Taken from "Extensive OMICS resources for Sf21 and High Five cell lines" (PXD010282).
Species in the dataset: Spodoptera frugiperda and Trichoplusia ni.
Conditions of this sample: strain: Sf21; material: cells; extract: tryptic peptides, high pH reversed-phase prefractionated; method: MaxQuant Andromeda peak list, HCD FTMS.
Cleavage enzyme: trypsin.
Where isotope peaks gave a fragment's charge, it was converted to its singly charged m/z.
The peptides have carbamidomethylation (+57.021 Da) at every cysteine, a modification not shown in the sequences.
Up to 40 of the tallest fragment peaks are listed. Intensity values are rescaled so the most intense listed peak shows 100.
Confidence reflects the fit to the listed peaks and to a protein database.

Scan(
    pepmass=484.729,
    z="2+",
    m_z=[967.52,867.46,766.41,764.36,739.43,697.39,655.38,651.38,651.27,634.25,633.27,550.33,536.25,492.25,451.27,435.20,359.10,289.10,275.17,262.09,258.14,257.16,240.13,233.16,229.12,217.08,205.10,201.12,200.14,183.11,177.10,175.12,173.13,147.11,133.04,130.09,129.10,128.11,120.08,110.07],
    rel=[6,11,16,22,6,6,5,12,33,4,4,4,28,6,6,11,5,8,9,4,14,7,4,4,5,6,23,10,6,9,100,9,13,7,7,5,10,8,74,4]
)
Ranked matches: {"GFLDTCQK": "99%"}
Mods: only the fixed ones
Formula: C41H65N11O14S
Bond coverage: 5 of 7
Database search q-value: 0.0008
Peaks accounted for: {"immonium F": 120.08, "y1-H2O": 129.10, "y1-NH3": 130.09, "immonium C(cam)": 133.04, "y1": 147.11, "a2": 177.10, "internal LD-CO": 201.12, "b2": 205.10, "internal DT": 217.08, "internal LD": 229.12, "y2-H2O": 257.16, "y2-NH3": 258.14, "internal TC": 262.09, "y2": 275.17, "internal CQ": 289.10, "y3": 435.20, "y4": 536.25, "y5-H2O": 633.27, "y5-NH3": 634.25, "y6": 764.36}